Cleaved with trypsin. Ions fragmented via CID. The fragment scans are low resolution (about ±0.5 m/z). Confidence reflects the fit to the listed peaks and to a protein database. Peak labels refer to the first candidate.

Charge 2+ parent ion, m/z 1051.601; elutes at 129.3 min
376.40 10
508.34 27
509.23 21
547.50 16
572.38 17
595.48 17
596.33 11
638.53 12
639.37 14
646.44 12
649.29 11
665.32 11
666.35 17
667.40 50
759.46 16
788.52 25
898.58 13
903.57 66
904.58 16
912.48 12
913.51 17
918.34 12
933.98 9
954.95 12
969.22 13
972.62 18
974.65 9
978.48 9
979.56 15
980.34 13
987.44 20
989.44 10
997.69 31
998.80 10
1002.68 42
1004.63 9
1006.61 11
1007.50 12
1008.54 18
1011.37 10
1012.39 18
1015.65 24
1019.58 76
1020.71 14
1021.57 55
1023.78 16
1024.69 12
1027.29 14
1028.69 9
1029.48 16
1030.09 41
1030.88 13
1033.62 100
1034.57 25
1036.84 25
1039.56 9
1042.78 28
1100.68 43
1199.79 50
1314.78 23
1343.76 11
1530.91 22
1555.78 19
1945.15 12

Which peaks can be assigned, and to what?
376.40 y1 | 547.50 y3 | 646.44 y4 | 759.46 y5 | 1100.68 y8 | 1199.79 y9 | 1314.78 y10 | 1530.91 y12 | 572.38 b3 | 788.52 b5 | 903.57 b6 | 1002.68 b7 | 1343.76 b10 | 1555.78 b12 | 1042.78 precursor-H2O²⁺ | 904.58 b6+i

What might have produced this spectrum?
VK[TMT6plex]DTDDVPMILVGNK[TMT6plex]
Posterior probability: 99%
Alternatives: none in contention

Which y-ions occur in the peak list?
y1, y3, y4, y5, y8, y9, y10 and y12.